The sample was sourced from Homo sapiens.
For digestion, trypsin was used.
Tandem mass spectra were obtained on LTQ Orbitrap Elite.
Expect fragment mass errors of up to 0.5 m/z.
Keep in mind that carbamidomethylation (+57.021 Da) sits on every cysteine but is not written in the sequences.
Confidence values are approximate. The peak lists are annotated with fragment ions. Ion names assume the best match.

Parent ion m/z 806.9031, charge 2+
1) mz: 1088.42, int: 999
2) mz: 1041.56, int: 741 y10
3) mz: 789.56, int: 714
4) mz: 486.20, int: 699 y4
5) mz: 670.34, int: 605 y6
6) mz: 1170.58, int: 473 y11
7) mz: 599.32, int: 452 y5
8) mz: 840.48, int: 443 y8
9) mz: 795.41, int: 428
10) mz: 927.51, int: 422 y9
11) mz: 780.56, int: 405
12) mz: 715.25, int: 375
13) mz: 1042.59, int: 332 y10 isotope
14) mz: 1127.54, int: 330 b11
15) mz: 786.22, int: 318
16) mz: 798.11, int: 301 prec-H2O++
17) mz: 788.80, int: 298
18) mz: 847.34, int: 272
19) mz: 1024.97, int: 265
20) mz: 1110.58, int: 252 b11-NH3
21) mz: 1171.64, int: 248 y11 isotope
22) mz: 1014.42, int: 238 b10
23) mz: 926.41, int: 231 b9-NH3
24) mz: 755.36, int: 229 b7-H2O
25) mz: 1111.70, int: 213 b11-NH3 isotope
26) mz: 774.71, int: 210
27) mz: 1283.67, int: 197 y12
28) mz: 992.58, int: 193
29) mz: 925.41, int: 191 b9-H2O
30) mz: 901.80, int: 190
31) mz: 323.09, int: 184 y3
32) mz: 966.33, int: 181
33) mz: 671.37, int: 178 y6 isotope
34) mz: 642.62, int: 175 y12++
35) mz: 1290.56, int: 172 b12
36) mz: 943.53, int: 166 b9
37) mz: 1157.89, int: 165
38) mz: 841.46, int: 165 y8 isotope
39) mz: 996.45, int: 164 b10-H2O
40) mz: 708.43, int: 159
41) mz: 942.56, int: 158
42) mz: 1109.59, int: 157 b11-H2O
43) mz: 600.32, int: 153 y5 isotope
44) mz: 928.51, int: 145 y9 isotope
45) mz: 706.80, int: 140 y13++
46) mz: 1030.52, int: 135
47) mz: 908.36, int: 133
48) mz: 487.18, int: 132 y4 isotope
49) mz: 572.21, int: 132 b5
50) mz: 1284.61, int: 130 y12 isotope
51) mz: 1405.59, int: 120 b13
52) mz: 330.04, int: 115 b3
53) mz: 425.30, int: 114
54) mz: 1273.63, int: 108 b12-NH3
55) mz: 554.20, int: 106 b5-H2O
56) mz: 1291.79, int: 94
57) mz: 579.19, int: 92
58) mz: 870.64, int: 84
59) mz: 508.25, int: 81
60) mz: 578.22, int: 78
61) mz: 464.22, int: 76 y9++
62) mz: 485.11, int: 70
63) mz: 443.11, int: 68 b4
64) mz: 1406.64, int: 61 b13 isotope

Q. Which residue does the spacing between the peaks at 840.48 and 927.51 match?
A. Observed 87.03, residue mass 87.03, matched to serine (S).

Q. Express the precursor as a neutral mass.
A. 1611.792 Da, found by subtracting 1.00728 from the m/z and multiplying the difference by 2.

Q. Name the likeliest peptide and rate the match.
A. {"EAELENSGLALYDGK[Label:2H(4)]": 0.99}

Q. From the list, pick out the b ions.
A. b3, b4, b5, b9, b10, b11, b12 and b13.

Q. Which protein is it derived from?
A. Zinc finger CCHC domain-containing protein 8 (ZCCHC8, Q6NZY4), residues 325 to 339.

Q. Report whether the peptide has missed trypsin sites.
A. Missed sites: 0.